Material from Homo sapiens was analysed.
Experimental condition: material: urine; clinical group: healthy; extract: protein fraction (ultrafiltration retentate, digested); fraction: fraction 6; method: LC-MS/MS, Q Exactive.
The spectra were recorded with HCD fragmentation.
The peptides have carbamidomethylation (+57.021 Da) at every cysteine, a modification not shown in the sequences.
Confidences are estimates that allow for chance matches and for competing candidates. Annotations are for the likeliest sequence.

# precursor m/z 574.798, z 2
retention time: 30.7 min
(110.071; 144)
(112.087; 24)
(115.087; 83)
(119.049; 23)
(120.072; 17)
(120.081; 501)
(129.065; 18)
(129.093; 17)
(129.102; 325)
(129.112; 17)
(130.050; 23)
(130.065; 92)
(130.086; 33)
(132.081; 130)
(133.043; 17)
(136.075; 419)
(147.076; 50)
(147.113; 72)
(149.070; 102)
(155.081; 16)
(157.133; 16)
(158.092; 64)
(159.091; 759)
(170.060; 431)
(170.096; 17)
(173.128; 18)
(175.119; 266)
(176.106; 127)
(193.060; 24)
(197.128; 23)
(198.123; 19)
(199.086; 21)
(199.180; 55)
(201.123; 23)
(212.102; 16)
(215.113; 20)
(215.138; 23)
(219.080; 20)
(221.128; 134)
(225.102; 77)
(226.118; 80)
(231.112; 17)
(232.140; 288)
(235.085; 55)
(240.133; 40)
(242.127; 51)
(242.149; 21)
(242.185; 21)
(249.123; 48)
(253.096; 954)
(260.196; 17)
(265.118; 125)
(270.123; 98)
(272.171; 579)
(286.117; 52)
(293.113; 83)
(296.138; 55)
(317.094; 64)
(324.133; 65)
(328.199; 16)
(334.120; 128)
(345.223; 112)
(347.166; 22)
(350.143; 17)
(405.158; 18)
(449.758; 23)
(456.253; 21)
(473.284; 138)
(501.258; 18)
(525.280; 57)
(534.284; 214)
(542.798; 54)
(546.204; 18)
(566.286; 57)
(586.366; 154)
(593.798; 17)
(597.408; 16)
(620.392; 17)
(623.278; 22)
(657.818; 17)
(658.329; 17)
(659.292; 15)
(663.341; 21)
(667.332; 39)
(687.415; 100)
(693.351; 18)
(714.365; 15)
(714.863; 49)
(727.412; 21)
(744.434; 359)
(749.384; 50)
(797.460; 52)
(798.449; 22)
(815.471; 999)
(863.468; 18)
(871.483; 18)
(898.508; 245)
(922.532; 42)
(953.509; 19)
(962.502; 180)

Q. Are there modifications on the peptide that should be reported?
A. Yes - oxidation on M2.

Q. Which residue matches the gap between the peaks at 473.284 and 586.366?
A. Gap 113.082: leucine or isoleucine (L/I), residue mass 113.084.

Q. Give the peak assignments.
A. 815.471 [y8], 159.091 [imm(W)], 744.434 [y7], 232.140 [y2], 175.119 [y1], 898.508 [y9-CH4SO], 962.502 [y9], 586.366 [y5], 473.284 [y4], 334.120 [b2], 345.223 [y3], 687.415 [y6], 270.123 [b2-CH4SO], 158.092 [y1-NH3], 566.286 [p-NH3++], 542.798 [p-CH4SO++], 797.460 [y8-H2O], 112.087 [imm(R-NH3)], 798.449 [y8-NH3], 456.253 [y4-NH3], 727.412 [y7-NH3], 215.113 [y2-NH3], 405.158 [b3], 129.112 [imm(R)], 328.199 [y3-NH3]

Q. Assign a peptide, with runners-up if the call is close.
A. WM[+15.9949]AGTLQLGR [0.99]

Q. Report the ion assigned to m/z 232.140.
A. The identity of the m/z 232.140 peak is y2: the last 2 residues (GR), charge 1+.

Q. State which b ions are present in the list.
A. b2 and b3.